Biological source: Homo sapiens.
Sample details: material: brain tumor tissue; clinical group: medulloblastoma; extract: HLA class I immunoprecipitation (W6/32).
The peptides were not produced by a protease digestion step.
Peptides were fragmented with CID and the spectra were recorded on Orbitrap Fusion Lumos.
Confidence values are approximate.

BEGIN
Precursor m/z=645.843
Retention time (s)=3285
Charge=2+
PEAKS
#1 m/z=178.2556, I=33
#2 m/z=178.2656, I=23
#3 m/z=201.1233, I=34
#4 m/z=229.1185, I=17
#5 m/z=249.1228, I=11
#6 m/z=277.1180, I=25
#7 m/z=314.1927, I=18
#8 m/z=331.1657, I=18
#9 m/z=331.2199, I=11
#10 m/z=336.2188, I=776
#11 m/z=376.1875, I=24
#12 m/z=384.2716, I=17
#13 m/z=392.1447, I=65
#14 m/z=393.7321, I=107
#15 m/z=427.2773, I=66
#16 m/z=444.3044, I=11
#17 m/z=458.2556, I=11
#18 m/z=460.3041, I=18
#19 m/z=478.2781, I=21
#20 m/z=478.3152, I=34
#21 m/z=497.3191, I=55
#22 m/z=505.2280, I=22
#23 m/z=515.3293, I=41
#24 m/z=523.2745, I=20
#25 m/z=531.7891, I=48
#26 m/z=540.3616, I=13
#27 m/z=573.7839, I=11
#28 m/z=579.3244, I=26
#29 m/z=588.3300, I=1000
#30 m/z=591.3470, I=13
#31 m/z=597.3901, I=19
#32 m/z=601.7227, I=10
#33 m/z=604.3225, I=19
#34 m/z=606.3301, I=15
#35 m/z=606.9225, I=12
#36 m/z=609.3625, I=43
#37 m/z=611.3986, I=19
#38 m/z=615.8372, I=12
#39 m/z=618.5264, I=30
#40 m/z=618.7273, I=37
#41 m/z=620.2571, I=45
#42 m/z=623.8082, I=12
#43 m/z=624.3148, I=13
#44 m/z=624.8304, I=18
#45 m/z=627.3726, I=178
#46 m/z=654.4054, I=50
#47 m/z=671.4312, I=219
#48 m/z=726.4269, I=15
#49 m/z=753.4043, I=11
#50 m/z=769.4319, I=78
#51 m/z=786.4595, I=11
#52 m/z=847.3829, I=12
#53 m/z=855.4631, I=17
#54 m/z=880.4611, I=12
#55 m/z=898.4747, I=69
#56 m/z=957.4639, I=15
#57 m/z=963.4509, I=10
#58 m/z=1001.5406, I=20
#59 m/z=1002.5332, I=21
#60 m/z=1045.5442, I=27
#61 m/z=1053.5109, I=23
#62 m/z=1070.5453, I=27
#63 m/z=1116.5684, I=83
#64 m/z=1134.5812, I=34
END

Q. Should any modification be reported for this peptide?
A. No, there is none to report.

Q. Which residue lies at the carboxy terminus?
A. Arginine, R.

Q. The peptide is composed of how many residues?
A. Residues: 11.

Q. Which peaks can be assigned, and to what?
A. 331.2199 y2 +RR, 444.3044 y3 +I, 671.4312 y6 +GGI, 336.2188 y6++, 786.4595 y7 +D, 393.7321 y7++, 458.2556 y8++ +E, 531.7891 y9++ +F, 588.3300 y10++ +L, 229.1185 b2 +DL, 376.1875 b3 +F, 505.2280 b4 +E, 620.2571 b5 +D, 847.3829 b8 +GGI, 1116.5684 b10 +IR, 314.1927 y2-NH3, 427.2773 y3-NH3, 540.3616 y4-NH3, 654.4054 y6-NH3, 769.4319 y7-NH3, 898.4747 y8-NH3, 1045.5442 y9-NH3, 523.2745 y9-NH3++, 579.3244 y10-H2O++, 201.1233 a2, 249.1228 internal FE-CO, 277.1180 internal FE, 392.1447 internal FED

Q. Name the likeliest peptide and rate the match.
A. DLFEDGGIIRR (prob. 99%)